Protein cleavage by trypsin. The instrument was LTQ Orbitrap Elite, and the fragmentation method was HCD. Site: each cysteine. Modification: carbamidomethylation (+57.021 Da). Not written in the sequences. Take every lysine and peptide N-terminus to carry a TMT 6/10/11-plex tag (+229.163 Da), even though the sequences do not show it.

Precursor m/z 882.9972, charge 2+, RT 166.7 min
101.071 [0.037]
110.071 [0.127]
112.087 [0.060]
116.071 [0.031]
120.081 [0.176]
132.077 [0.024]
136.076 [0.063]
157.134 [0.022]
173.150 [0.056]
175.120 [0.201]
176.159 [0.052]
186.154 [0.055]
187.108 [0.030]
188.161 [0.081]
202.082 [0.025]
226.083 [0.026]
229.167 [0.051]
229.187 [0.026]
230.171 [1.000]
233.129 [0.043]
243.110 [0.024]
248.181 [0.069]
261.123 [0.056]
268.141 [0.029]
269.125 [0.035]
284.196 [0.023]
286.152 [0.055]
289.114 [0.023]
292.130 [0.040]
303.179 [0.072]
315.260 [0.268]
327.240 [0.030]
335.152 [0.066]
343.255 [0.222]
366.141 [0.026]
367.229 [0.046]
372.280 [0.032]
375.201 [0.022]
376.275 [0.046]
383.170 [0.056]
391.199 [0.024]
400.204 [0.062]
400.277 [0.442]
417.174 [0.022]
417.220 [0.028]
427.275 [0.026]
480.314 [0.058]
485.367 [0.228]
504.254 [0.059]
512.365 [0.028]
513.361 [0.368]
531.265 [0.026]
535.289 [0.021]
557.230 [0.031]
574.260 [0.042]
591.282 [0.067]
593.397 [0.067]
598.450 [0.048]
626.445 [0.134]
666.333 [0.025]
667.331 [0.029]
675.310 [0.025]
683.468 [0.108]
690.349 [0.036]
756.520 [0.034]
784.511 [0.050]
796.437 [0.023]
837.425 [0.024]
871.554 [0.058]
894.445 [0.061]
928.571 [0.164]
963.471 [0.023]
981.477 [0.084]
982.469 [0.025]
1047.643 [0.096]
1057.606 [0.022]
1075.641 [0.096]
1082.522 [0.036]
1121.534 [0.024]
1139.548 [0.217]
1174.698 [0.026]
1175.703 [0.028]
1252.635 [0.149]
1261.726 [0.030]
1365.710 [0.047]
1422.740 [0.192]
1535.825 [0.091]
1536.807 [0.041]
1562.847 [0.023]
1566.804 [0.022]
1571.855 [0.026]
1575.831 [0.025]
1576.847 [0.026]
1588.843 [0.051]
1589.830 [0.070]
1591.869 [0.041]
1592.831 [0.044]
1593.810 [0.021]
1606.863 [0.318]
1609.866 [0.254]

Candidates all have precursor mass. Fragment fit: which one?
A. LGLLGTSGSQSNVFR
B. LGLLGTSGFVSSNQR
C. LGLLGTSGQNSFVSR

(B)
Compare the matched b and y ions: 18 for A, 25 for B and 17 for C.

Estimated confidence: 0.99
Labelled peaks: {"101.071": "imm(Q)", "112.087": "imm(R-NH3)", "120.081": "imm(F)", "175.120": "y1", "187.108": "internal-VS", "202.082": "internal-SN", "230.171": "whole tag", "243.110": "internal-NQ", "284.196": "internal-GLL", "286.152": "y2-NH3", "289.114": "internal-SSN", "292.130": "internal-SGF", "303.179": "y2", "315.260": "a1", "343.255": "b1", "372.280": "a2", "391.199": "internal-SGFV", "400.277": "b2", "417.174": "internal-SSNQ", "417.220": "y3", "485.367": "a3", "504.254": "y4", "513.361": "b3", "574.260": "y5-NH3", "591.282": "y5", "598.450": "a4", "626.445": "b4", "683.468": "b5", "690.349": "y6", "756.520": "a6", "784.511": "b6", "837.425": "y7", "871.554": "b7", "894.445": "y8", "928.571": "b8", "963.471": "y9-H2O", "981.477": "y9", "1047.643": "a9", "1075.641": "b9", "1082.522": "y10", "1121.534": "y11-H2O", "1139.548": "y11", "1174.698": "b10", "1175.703": "b10 13C", "1252.635": "y12", "1261.726": "b11", "1365.710": "y13", "1422.740": "y14"}